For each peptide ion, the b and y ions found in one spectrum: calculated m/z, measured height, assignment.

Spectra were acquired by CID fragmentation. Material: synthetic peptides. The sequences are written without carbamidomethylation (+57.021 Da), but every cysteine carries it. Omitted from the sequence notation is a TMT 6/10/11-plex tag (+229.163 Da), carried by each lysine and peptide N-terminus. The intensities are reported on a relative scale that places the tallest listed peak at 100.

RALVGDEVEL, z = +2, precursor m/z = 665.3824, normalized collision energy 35
- 261.145 = 2 y2
- 386.271 = 3 b1
- 421.258 = 76 b6^2
- 485.780 = 43 b7^2
- 489.255 = 2 y4
- 535.314 = 29 b8^2
- 570.393 = 5 b3
- 599.835 = 100 b9^2
- 604.282 = 3 y5
- 760.372 = 2 y7
- 841.509 = 9 b6
- 970.552 = 7 b7
- 1069.620 = 14 b8
- 1198.663 = 3 b9

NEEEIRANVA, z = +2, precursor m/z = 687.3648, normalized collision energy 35
- 344.213 = 9 b1
- 473.256 = 18 b2
- 500.767 = 23 b6^2
- 530.305 = 8 y5
- 536.285 = 4 b7^2
- 593.307 = 41 b8^2
- 602.298 = 27 b3
- 642.841 = 21 b9^2
- 643.389 = 100 y6
- 731.341 = 77 b4
- 772.431 = 15 y7
- 844.425 = 18 b5
- 901.474 = 19 y8
- 1000.526 = 1 b6
- 1030.516 = 10 y9
- 1185.606 = 2 b8

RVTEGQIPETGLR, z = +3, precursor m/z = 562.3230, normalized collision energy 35
- 175.119 = 4 y1
- 193.639 = 1 b1^2
- 288.203 = 1 y2
- 293.697 = 2 b3^2
- 336.687 = 27 y6^2
- 345.224 = 3 y3
- 358.219 = 14 b4^2
- 386.729 = 9 b5^2
- 393.229 = 2 y7^2
- 446.272 = 42 y4
- 450.759 = 93 b6^2
- 485.340 = 2 b2
- 507.301 = 39 b7^2
- 575.315 = 8 y5
- 620.348 = 21 b9^2
- 670.872 = 3 b10^2
- 672.367 = 100 y6
- 699.383 = 15 b11^2
- 715.430 = 1 b4
- 755.925 = 9 b12^2
- 772.451 = 2 b5
- 785.452 = 6 y7
- 900.510 = 20 b6
- 970.532 = 5 y9
- 1013.594 = 11 b7

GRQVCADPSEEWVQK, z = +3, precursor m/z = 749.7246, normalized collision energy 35
- 376.276 = 5 y1
- 451.247 = 2 b6^2
- 459.766 = 2 y5^2
- 504.334 = 9 y2
- 508.761 = 100 b7^2
- 600.803 = 2 b9^2
- 603.403 = 7 y3
- 616.330 = 2 y8^2
- 665.325 = 5 b10^2
- 673.843 = 2 y9^2
- 709.362 = 4 y10^2
- 729.846 = 16 b11^2
- 789.482 = 4 y4
- 822.885 = 4 b12^2
- 872.420 = 10 b13^2
- 901.488 = 1 b6
- 918.525 = 3 y5
- 936.449 = 4 b14^2
- 1016.514 = 5 b7
- 1047.567 = 8 y6
- 1231.652 = 25 y8

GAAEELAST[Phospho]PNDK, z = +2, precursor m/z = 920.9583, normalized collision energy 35
- 358.229 = 2 b2
- 376.276 = 21 y1
- 429.266 = 2 b3
- 491.303 = 4 y2
- 558.308 = 6 b4
- 577.786 = 1 y8^2
- 605.346 = 1 y3
- 687.351 = 12 b5
- 702.398 = 78 y4
- 706.829 = 2 y10^2
- 742.348 = 1 y11^2
- 777.866 = 2 y12^2
- 800.435 = 12 b6
- 871.472 = 100 b7
- 883.412 = 1 y5
- 958.504 = 6 b8
- 970.444 = 3 y6
- 1041.482 = 65 y7
- 1154.566 = 2 y8
- 1350.614 = 4 b11
- 1465.641 = 9 b12
- 1483.688 = 2 y11

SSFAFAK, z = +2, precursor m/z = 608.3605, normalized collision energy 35
- 317.202 = 40 b1
- 376.276 = 90 y1
- 404.234 = 51 b2
- 447.313 = 91 y2
- 551.303 = 84 b3
- 622.340 = 81 b4
- 665.418 = 100 y4
- 769.408 = 78 b5
- 812.487 = 64 y5
- 840.445 = 50 b6
- 899.519 = 87 y6

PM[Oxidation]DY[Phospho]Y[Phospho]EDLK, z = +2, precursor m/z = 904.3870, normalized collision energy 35
- 376.276 = 22 y1
- 474.258 = 5 b2
- 488.733 = 4 y5^2
- 489.360 = 100 y2
- 589.285 = 22 b3
- 604.387 = 11 y3
- 733.429 = 3 y4
- 741.279 = 1 y8^2
- 832.315 = 41 b4
- 976.459 = 2 y5
- 1075.345 = 2 b5
- 1204.387 = 7 b6
- 1219.489 = 32 y6
- 1319.414 = 49 b7
- 1334.516 = 6 y7
- 1432.498 = 11 b8
- 1481.551 = 3 y8